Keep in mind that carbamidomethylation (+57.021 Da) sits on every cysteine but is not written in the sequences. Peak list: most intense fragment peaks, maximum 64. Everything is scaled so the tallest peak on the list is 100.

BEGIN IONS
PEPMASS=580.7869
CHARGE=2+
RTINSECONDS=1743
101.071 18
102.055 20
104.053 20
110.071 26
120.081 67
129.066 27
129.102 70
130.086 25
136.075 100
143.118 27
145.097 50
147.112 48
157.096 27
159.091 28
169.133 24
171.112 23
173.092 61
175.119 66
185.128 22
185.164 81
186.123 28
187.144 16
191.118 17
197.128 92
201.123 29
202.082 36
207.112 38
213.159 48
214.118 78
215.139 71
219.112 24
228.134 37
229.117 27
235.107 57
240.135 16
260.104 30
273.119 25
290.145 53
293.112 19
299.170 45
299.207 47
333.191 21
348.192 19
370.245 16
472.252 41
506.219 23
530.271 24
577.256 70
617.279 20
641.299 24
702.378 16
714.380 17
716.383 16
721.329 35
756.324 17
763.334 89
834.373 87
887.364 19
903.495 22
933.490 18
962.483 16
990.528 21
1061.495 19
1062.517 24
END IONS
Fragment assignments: 175.119 is y1 | 290.145 is y2 | 506.219 is y4 | 577.256 is y5 | 763.334 is y6 | 834.373 is y7 | 1061.495 is y10 | 157.096 is b2 | 214.118 is b3 | 273.119 is y2-NH3 | 129.102 is a2 | 186.123 is a3 | 228.134 is internal-GGL | 299.170 is internal-GGLA | 159.091 is Imm-W
Shortlist:
  VGGLAWATDDR (prob. 0.99)
Molecular formula: C50H77N15O17 | Calculated mass: 1159.5622 Da | Mass error: -2.5 ppm | Matched intensity: 32% | Precursor neutral mass: 1159.559 Da | Order not shown by the fragments: T8-D9

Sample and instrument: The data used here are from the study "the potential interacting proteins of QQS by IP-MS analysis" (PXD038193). The biological source of the sample is Arabidopsis thaliana. Recorded for this sample: material: anthers; time: flower stage 12-15; genotype: QQS overexpression (35S:QQS-GFP); extract: anti-GFP immunoprecipitation. The peptides come from proteins digested with trypsin. Instrument = LTQ; fragmentation = HCD.